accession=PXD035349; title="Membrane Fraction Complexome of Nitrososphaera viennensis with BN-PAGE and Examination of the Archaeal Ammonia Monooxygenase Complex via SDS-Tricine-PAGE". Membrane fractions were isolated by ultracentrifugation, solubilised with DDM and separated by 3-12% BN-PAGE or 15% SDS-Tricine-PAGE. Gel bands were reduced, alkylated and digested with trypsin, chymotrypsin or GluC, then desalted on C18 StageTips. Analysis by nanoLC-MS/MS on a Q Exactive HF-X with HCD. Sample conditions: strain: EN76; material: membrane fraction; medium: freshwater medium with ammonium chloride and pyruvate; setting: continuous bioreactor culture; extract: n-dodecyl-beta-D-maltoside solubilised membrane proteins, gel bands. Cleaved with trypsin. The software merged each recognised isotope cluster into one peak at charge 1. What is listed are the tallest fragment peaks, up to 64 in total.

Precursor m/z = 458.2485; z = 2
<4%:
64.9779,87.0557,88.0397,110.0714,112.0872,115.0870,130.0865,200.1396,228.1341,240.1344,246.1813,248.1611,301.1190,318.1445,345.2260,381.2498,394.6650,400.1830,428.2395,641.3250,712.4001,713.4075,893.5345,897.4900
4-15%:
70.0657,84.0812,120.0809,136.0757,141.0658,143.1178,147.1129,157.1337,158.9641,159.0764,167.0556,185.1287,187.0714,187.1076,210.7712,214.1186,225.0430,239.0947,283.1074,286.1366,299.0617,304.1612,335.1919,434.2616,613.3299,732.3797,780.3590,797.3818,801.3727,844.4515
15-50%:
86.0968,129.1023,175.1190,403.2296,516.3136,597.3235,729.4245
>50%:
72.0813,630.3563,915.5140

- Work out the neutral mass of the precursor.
  In daltons, 914.482, from (m/z − 1.00728) × 2.

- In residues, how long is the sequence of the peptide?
  Residue count: 8.

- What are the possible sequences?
  ADVNIVER
Estimated confidence: firm
Alternative assignments: n/a

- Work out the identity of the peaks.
  m/z 72.08: V immonium
m/z 86.10: L/I immonium
m/z 87.06: N immonium
m/z 88.04: D immonium
m/z 112.09: R-NH3 immonium
m/z 159.08: a2
m/z 175.12: y1
m/z 187.07: b2
m/z 200.14: internal NI-CO
m/z 214.12: internal VN
m/z 228.13: internal NI
m/z 286.14: b3
m/z 304.16: y2
m/z 400.18: b4
m/z 403.23: y3
m/z 516.31: y4
m/z 613.33: y5-NH3
m/z 630.36: y5
m/z 712.40: y6-NH3
m/z 729.42: y6
m/z 844.45: y7